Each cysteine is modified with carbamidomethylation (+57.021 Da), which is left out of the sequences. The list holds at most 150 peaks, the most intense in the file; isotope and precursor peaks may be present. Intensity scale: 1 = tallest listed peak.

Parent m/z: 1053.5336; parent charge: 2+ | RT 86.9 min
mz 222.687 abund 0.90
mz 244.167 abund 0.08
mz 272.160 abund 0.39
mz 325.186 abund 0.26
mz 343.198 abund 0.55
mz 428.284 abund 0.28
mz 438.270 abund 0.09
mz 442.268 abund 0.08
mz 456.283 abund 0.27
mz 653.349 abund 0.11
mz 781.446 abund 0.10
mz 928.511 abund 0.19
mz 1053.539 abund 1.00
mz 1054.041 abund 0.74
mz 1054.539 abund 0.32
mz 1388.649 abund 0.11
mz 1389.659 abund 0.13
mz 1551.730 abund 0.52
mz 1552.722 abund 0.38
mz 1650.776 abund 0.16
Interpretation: TGIALVYDTEDFKTYELK (0.90)
Chemical formula: C97H148N20O32; Monoisotopic mass: 2105.0569 Da; Intensity explained: 85%; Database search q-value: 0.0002; Protein's organism: Cajanus cajan; Measured neutral mass: 2105.053 Da; Order not fixed by the main ion series: T1-I3, D8-D11, T14-K18
Peak assignments:
244.167  a3
272.160  b3
325.186  b4-H2O
343.198  b4
428.284  a5
438.270  b5-H2O
456.283  b5
653.349  y5
781.446  y6
928.511  y7
1053.539  prec^2+
1054.041  prec^2+ M+1
1054.539  prec^2+ M+2
1388.649  y11
1389.659  y11 M+1
1551.730  y12
1552.722  y12 M+1
1650.776  y13

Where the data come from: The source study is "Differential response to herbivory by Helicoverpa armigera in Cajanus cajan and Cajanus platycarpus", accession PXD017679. Organism(s): Cajanus cajan. The sample: material: leaf. Protein digestion was performed with trypsin. Instrument for these spectra: Q Exactive HF.